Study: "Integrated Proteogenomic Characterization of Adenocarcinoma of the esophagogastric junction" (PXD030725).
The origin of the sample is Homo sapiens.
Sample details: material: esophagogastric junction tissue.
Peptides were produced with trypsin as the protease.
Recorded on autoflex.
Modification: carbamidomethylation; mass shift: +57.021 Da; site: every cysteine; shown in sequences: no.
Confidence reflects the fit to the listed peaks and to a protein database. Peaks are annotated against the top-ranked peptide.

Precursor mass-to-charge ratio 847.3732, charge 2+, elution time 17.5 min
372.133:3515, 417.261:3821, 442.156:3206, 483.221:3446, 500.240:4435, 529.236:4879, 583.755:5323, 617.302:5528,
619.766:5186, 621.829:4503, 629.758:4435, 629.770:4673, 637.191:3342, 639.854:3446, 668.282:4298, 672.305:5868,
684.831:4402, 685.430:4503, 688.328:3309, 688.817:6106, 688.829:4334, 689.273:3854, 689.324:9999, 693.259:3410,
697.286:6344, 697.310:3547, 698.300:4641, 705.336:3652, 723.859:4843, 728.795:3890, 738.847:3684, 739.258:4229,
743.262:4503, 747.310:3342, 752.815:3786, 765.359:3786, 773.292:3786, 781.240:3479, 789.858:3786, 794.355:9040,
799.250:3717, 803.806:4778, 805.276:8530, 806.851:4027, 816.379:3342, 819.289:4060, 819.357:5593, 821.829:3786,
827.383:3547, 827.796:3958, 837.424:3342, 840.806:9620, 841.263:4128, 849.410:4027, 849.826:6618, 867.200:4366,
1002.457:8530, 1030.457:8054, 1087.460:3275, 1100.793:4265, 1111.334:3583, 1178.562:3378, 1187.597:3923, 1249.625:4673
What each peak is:
m/z 794.36: y8
m/z 688.33: y13++
m/z 738.85: y14++
m/z 529.24: b5
m/z 688.83: y13++ M+1
Peptide: GCTPLHYAATSDTDGK - 0.80; GCTPLYHAATSDTDGK - 0.10
Neutral mass: 1692.732 Da